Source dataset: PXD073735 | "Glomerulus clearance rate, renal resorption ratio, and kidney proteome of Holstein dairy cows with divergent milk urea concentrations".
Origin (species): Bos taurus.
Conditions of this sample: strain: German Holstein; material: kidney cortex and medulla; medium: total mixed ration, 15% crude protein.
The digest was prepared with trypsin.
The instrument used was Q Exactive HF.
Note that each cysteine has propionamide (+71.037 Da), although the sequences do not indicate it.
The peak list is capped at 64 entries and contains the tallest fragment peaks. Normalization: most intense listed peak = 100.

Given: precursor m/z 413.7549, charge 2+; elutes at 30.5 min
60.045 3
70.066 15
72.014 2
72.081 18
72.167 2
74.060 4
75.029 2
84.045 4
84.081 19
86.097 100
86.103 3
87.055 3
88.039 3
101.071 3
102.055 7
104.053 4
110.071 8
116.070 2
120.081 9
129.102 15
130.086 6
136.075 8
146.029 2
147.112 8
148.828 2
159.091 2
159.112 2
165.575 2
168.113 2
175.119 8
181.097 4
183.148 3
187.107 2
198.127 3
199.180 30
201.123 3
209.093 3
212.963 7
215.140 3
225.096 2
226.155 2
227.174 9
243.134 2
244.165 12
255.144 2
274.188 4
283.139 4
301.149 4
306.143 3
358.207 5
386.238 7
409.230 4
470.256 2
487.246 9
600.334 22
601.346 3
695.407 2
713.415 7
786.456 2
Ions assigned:
y1 +K	147.112
y2 +P	244.165
y3 +N	358.207
y4 +E	487.246
y5 +I	600.334
y6 +L	713.415
b2 +IL	227.174
y1-H2O	129.102
y1-NH3	130.086
y2-H2O	226.155
y6-H2O	695.407
a2	199.180
internal-IE-CO	215.140
internal-IE	243.134
internal-LIEN	470.256
immonium P	70.066
immonium E-H2O	84.045
immonium K-NH3	84.081
immonium L/I	86.097
immonium N	87.055
immonium E	102.055
Suggested sequence: ILIENPK, 0.50; alternatively LLLENPK, 0.50
Mass alone cannot separate the I and L versions.
Measured neutral mass: 825.495 Da